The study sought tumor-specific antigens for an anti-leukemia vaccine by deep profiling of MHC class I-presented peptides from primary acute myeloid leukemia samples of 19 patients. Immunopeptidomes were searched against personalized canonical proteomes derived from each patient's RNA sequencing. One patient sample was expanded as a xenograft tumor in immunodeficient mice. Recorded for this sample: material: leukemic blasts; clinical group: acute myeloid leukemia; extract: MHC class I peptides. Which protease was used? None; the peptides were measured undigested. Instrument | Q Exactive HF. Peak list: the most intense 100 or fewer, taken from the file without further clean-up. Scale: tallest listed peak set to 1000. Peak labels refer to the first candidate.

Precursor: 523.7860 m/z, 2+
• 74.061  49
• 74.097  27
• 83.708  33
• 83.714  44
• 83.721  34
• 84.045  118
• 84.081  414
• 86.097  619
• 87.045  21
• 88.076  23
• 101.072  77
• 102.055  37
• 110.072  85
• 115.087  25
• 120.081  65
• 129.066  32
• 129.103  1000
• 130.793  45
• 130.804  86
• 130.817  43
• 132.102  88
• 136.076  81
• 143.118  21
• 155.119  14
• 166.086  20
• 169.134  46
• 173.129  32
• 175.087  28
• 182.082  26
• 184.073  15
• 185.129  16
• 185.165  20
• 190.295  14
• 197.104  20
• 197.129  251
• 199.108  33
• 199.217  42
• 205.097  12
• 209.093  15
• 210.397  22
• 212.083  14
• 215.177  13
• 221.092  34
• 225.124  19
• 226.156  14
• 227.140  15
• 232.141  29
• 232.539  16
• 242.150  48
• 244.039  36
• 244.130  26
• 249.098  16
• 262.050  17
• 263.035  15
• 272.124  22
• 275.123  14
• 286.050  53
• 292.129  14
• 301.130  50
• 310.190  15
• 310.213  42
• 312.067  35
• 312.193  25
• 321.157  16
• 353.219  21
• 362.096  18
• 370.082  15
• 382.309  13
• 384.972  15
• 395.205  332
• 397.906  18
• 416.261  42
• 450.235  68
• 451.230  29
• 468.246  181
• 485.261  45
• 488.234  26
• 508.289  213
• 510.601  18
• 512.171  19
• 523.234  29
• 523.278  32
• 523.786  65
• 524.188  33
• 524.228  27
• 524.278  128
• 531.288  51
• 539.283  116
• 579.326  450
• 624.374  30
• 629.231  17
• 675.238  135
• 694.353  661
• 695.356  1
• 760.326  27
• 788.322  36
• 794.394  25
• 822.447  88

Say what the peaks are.
* 182.082 = y1 +Y
* 395.205 = y3 +GR
* 508.289 = y4 +I
* 579.326 = y5 +A
* 694.353 = y6 +D
* 822.447 = y7 +K
* 225.124 = b2 +(pyro)-QI
* 353.219 = b3 +K
* 468.246 = b4 +D
* 539.283 = b5 +A
* 321.157 = y2-NH3
* 450.235 = b4-H2O
* 84.045 = a1
* 197.129 = a2
* 523.786 = precursor++
* 185.129 = int. AI
* 242.150 = int. AIG
* 244.130 = int. KD
* 84.081 = immonium K-NH3
* 86.097 = immonium L/I
* 101.072 = immonium Q
* 136.076 = immonium Y
* 695.356 = y6 M+1

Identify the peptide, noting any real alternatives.
(pyro)-QIKDAIGRY
Confidence: 99%

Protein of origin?
Threonine--tRNA ligase 1, cytoplasmic (TARS1, P26639), residues 547 to 555.